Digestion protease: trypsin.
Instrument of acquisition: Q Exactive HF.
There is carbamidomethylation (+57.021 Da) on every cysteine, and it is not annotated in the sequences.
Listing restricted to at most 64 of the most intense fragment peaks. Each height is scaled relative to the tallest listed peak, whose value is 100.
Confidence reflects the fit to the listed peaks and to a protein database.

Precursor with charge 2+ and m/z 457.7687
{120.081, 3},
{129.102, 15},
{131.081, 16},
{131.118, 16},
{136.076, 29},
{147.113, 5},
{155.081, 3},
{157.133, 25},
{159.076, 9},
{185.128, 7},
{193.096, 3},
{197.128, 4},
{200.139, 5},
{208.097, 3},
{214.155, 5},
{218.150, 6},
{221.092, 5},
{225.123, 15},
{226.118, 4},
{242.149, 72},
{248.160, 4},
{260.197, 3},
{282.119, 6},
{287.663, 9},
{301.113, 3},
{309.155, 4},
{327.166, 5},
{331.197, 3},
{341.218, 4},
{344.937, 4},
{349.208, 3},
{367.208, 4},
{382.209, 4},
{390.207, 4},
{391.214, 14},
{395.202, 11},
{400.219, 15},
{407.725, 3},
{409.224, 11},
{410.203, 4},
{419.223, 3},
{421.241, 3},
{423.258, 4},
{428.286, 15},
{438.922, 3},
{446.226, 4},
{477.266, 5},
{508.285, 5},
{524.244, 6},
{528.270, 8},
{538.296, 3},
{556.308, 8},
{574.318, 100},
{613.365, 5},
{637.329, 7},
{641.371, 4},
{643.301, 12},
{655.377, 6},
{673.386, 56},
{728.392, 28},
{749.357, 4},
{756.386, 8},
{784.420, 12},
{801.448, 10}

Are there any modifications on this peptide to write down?
No, nothing to report.

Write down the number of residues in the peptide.
The peptide has 9 residues.

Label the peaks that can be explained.
y1 +K (147.113), y2 +T (248.160), y3 +T (349.208), y5 +GA (477.266), y6 +P (574.318), y6 2+ (287.663), y7 +V (673.386), y8 +Q (801.448), b2 +IQ (242.149), b3 +V (341.218), y1-H2O (129.102), y3-H2O (331.197), y6-H2O (556.308), y7-H2O (655.377), y8-NH3 (784.420), b2-NH3 (225.123), b4-NH3 (421.241), a2 (214.155), internal PG (155.081), internal VP (197.128), internal PGA (226.118), internal PGAT (327.166), internal QVPG (382.209)

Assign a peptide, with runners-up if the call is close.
{"IQVPGATTK": "98%"}